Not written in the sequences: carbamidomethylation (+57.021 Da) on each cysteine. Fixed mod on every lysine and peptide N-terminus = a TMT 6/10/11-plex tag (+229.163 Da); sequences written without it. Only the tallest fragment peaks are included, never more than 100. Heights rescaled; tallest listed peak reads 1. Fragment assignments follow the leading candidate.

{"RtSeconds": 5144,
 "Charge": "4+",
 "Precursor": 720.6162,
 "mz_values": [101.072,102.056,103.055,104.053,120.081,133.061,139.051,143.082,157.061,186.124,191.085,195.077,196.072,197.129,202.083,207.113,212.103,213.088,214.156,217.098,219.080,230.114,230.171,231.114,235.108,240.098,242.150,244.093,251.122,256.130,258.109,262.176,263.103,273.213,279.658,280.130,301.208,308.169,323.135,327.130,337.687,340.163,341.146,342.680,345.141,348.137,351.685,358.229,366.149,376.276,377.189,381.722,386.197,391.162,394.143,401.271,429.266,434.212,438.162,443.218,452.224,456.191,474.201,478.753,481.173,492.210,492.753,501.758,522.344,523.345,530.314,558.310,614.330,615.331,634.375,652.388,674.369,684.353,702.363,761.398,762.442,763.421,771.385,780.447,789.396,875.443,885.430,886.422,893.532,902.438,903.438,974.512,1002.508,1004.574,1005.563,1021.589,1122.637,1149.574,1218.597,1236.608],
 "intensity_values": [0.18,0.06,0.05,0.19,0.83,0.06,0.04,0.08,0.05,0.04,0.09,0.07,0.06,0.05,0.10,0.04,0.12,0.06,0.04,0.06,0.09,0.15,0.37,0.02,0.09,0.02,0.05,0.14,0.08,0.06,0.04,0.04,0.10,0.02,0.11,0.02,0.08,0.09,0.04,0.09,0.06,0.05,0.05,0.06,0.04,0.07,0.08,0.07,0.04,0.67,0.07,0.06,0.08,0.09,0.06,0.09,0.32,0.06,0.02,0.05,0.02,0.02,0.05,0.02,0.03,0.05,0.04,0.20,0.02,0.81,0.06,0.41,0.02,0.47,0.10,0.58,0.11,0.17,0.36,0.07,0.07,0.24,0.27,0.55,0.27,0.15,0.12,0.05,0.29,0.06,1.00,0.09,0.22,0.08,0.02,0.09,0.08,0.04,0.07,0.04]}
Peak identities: 376.276 is y1, 523.345 is y2, 262.176 is y2²⁺, 652.388 is y3, 780.447 is y4, 893.532 is y5, 1021.589 is y6, 1122.637 is y7, 301.208 is b1, 358.229 is b2, 429.266 is b3, 558.310 is b4, 615.331 is b5, 702.363 is b6, 789.396 is b7, 903.438 is b8, 1002.508 is b9, 1149.574 is b10, 1236.608 is b11, 634.375 is y3-H2O, 762.442 is y4-H2O, 763.421 is y4-NH3, 381.722 is y4-H2O²⁺, 684.353 is b6-H2O, 771.385 is b7-H2O, 885.430 is b8-H2O, 1218.597 is b11-H2O, 273.213 is a1, 401.271 is a3, 530.314 is a4, 674.369 is a6, 761.398 is a7, 875.443 is a8, 974.512 is a9, 191.085 is int. SM-CO, 202.083 is int. SN, 207.113 is int. FS-CO, 212.103 is int. QT-H2O, 214.156 is int. QI-CO, 217.098 is int. FS-H2O, 219.080 is int. SM, 230.114 is int. QT, 235.108 is int. FS, 240.098 is int. QE-H2O, 242.150 is int. QI, 244.093 is int. DQ, 258.109 is int. QE, 263.103 is int. FD, 327.130 is int. DQT-H2O, 345.141 is int. DQT, 348.137 is int. FSM-H2O, 366.149 is int. FSM, 391.162 is int. FDQ, 394.143 is int. MFD, 481.173 is int. SMFD, 492.210 is int. FDQT, 101.072 is imm Q, 102.056 is imm E, 104.053 is imm M, 120.081 is imm F, 230.171 is whole tag
Match: AGAEGSSNVFSMFDQTQIQEFK - confident, 99%
Molecular formula: C121[13C]8H197N29[15N]2O41S
Calculated mass: 2878.4213 Da
Precursor error: +5.0 ppm
Matched intensity: 84%
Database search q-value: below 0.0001
Protein match: Myosin regulatory light chain 11 (Myl11, P97457)
Position in protein: 10-31
Taxon: Mus musculus
Observed mass: 2878.436 Da
Residues whose order the peaks leave open: M12-Q15

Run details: Sample from Mus musculus. Recorded for this sample: material: skeletal muscle. Enzyme used for proteolysis: trypsin. MS instrument: Q Exactive HF.